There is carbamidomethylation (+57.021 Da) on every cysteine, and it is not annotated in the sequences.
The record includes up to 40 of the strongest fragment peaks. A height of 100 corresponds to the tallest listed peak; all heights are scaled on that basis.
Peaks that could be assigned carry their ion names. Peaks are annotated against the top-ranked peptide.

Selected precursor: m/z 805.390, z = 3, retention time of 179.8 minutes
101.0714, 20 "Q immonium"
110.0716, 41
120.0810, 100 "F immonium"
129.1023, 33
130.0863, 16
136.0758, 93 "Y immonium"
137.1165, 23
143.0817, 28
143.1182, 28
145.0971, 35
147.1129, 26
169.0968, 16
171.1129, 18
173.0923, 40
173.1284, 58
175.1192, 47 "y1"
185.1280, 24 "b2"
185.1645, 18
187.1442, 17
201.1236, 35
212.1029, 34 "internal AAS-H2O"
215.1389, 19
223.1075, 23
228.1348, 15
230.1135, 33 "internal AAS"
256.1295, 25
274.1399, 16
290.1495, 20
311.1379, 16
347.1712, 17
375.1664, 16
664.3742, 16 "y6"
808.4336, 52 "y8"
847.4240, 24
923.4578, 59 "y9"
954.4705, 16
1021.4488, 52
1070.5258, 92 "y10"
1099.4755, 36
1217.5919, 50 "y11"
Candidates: {"LAFTQSRAASYFFDGSGYAVVR isolated at M+1": 0.55, "LAFTQ(+0.98)SRAASYFFDGSGYAVVR": 0.30}
Source protein: Laminin subunit alpha-4 (LAMA4, Q16363) | Taxon: Homo sapiens | Measured neutral mass: 2413.148 Da (M+1 peak)

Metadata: The sample was prepared from Homo sapiens. Sample details: material: formalin-fixed paraffin-embedded tumor tissue; clinical group: diffuse large B-cell lymphoma; mixed: patient tumor and super-SILAC cell line standard; extract: tryptic peptides, strong anion exchange fractionation. The proteins had been digested by trypsin. Fragmentation mode: HCD.